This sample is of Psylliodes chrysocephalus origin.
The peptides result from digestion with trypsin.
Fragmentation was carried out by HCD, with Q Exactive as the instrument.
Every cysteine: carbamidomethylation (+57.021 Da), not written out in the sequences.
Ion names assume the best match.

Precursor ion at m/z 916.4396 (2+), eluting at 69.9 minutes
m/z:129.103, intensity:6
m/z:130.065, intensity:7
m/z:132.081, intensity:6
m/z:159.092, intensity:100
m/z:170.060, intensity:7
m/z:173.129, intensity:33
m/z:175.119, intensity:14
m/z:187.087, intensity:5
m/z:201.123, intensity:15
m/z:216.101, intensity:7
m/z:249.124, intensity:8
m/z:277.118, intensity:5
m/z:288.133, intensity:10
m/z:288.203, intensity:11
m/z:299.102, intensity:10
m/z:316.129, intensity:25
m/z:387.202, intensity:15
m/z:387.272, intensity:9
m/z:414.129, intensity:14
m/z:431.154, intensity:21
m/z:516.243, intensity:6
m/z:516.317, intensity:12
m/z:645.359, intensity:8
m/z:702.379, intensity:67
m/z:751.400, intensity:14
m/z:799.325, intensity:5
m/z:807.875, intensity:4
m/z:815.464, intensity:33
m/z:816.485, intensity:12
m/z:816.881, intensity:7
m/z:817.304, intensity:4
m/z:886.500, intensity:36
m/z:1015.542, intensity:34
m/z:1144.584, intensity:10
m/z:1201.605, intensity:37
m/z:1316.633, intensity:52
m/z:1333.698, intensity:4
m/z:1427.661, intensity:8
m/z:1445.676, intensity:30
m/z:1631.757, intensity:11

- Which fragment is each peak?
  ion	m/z
y1	175.119
y2	288.203
y3	387.272
y4	516.317
y5	645.359
y6	702.379
y7	815.464
y8	886.500
y9	1015.542
y10	1144.584
y11	1201.605
y12	1316.633
y13	1445.676
y14	1631.757
b2	201.123
b3	387.202
b4	516.243
y13-H2O	1427.661
y14-NH3²⁺	807.875
b7-H2O	799.325
a2	173.129
internal-WE-CO	288.133
internal-WE	316.129
internal-WED	431.154
imm W	159.092

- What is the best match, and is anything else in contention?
  * SIWEDGEEALGEEVLR 99%

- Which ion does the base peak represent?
  The signal at m/z 159.092 corresponds to imm W, namely the immonium ion of tryptophan.